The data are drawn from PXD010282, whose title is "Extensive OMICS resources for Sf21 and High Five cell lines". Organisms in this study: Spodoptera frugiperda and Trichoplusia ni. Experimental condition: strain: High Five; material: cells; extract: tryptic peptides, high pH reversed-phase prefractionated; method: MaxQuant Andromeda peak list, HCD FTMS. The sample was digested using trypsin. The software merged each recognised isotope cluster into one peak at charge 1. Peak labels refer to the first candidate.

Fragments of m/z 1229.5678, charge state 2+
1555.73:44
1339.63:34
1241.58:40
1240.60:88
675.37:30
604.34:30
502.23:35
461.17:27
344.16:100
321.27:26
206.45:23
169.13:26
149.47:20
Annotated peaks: 604.34 -> y5 | 675.37 -> y6 +A | 1240.60 -> y11 | 1555.73 -> y14 +DTV | 344.16 -> PVM[+15.9949] internal | 502.23 -> PVM[+15.9949]AS internal
Leading candidate: GVPVM[+15.9949]ASNMDTVGTFEMAQELSK (confidence 0.45) / GVPVMASNM[+15.9949]DTVGTFEMAQELSK (confidence 0.15)
Precursor neutral mass: 2457.121 Da